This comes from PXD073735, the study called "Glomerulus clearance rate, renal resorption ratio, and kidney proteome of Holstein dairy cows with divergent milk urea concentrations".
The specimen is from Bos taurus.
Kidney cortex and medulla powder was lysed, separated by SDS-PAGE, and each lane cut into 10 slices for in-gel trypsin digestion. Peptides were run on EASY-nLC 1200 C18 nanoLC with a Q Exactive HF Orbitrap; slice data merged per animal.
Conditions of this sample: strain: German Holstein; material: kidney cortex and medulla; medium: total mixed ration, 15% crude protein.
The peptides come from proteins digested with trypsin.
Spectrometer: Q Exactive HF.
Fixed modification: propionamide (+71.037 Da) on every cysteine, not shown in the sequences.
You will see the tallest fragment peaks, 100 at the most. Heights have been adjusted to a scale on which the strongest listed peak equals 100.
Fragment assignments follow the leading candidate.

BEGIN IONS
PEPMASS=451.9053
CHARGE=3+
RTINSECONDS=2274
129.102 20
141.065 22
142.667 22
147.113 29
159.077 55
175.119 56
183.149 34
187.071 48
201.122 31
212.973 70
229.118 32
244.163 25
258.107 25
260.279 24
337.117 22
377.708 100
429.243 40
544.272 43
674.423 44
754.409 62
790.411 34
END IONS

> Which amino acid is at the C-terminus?
K, lysine.

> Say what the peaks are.
147.113,y1 +K
244.163,y2 +P
429.243,y4 +NA
544.272,y5 +D
754.409,y7 +PL
377.708,y7(2+)
187.071,b2 +GE
258.107,b3 +A
129.102,y1-H2O
159.077,a2
201.122,internal LD-CO
229.118,internal LD

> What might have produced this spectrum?
GEALTGAPLDNAPK (99%)

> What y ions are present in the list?
y1, y2, y4, y5 and y7.

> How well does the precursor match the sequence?
With a calculated m/z of 451.9051, the error comes to +0.4 ppm.